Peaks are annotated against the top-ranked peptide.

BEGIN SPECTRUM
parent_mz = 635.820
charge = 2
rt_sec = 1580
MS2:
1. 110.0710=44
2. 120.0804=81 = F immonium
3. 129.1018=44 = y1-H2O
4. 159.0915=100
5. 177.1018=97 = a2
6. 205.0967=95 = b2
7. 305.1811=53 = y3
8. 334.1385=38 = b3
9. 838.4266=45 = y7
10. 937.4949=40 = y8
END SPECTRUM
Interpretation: GFEVEQYLSAK
Reliability: strong, 90%
Calculated mass: 1269.6241 Da
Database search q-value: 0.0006
Precursor neutral mass: 1269.625 Da

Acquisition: Recorded for this sample: material: biological traces on historical clothing; extract: SDS-PAGE single band, trypsin digest. For digestion, trypsin was used. Spectra were acquired on Orbitrap Astral.